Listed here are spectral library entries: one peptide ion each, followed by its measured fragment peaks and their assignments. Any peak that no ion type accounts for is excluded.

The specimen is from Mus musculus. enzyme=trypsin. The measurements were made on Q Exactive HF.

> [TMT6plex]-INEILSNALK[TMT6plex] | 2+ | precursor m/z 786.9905
230.1704 / 100 intact tag
586.3400 / 37 b_3
376.2760 / 29 y_1
699.4247 / 19 b_4
315.2595 / 17 a_1
343.2542 / 16 b_1
558.3453 / 14 a_3
457.2972 / 13 b_2
489.3611 / 10 y_2
761.4732 / 10 y_5
812.5106 / 8 b_5
874.5568 / 7 y_6
671.4286 / 6 a_4
560.3965 / 6 y_3
244.0929 / 6 int NE
674.4386 / 4 y_4
1013.5831 / 4 b_7
357.1770 / 3 int NEI
429.3023 / 2 a_2
1084.6195 / 2 b_8
899.5417 / 2 b_6
Confidence in the match: high

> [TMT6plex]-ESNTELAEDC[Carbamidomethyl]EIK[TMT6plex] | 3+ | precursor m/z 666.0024
376.2755 / 100 y_1
790.3779 / 94 b_5
230.1702 / 70 intact tag
489.3597 / 51 y_2
661.3355 / 33 b_4
560.2878 / 25 b_3
762.3830 / 23 a_5
903.4620 / 21 b_6
618.4024 / 20 y_3
643.3247 / 16 b_4-H2O
359.2126 / 15 b_1
778.4334 / 14 y_4
633.3406 / 11 a_4
133.0432 / 10 immonium C(cam)
446.2448 / 10 b_2
201.0871 / 10 int AE
974.5004 / 9 b_7
893.4591 / 8 y_5
290.0806 / 7 int C[Carbamidomethyl]E
331.2177 / 6 a_1
600.3920 / 6 y_3-H2O
173.0922 / 6 int AE-CO
772.3683 / 6 b_5-H2O
Confidence in the match: high

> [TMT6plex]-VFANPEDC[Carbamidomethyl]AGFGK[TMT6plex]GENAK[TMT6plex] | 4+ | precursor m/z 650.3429
230.1703 / 100 intact tag
661.3873 / 98 b_4
547.3444 / 43 b_3
476.3070 / 38 b_2
329.2385 / 37 b_1
683.3981 / 30 y_9^2+
376.2757 / 27 y_1
342.1295 / 22 int PED
581.3533 / 19 y_7^2+
227.1027 / 18 int PE
120.0811 / 17 immonium F
301.2437 / 16 a_1
561.3559 / 15 y_3
199.1079 / 14 int PE-CO
633.3925 / 12 a_4
447.3131 / 11 y_2
747.4201 / 10 y_5
654.8877 / 10 y_8^2+
718.9172 / 9 y_10^2+
519.3494 / 8 a_3
1002.5096 / 7 b_7
856.4459 / 7 y_12^2+
133.0432 / 6 immonium C(cam)
Confidence in the match: high

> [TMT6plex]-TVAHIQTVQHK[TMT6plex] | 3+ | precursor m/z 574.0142
501.3238 / 100 b_3
376.2759 / 48 y_1
319.6949 / 45 b_4^2+
230.1704 / 45 intact tag
638.3829 / 41 b_4
513.3353 / 31 y_2
430.2866 / 28 b_2
610.3881 / 15 a_4
481.7849 / 14 b_7-H2O^2+
331.2180 / 12 b_1
624.3660 / 11 y_3-NH3
473.3287 / 10 a_3
440.2666 / 9 b_6^2+
376.2372 / 8 b_5^2+
641.3948 / 7 y_3
751.4670 / 7 b_5
257.1711 / 7 y_2^2+
740.4624 / 6 y_4
312.6871 / 6 y_3-NH3^2+
623.3834 / 5 y_3-H2O
402.2916 / 4 a_2
242.1502 / 4 int IQ
171.1130 / 4 int VA
303.2231 / 4 a_1
841.5105 / 4 y_5
Confidence in the match: high